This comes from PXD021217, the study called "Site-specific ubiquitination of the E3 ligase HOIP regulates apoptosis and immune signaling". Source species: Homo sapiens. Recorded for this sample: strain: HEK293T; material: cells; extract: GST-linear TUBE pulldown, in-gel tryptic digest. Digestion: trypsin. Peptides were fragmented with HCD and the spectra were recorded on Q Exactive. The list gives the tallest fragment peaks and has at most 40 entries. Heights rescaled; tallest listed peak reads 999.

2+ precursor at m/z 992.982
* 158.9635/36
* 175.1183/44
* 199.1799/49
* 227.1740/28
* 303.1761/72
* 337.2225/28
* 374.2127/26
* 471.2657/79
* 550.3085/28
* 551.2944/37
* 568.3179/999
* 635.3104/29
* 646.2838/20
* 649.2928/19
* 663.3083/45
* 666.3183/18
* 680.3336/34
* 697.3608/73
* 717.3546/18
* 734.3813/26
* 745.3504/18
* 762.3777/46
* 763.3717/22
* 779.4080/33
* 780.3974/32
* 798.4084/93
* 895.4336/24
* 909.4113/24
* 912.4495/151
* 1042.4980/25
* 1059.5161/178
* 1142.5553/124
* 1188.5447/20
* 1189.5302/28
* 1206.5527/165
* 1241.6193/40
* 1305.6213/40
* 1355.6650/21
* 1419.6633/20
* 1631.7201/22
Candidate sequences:
- LLQD(-h2o)NNVM(ox)FNTEPPAGAR [likely, 75%]
- something else [long shot, 25%]
Observed mass: 1983.949 Da
Peaks accounted for: 175.1183 is y1, 199.1799 is a2, 227.1740 is b2, 303.1761 is y3, 337.2225 is b3-H2O, 374.2127 is y4, 471.2657 is y5, 551.2944 is y6-NH3, 568.3179 is y6, 663.3083 is b6-NH3, 680.3336 is b6, 697.3608 is y7, 762.3777 is b7-NH3, 779.4080 is b7, 780.3974 is y8-H2O, 798.4084 is y8, 909.4113 is b8-NH3, 912.4495 is y9, 1042.4980 is y10-NH3, 1059.5161 is y10, 1142.5553 is y11-CH4SO, 1188.5447 is y11-H2O, 1189.5302 is y11-NH3, 1206.5527 is y11, 1241.6193 is y12-CH4SO, 1305.6213 is y12, 1355.6650 is y13-CH4SO, 1419.6633 is y13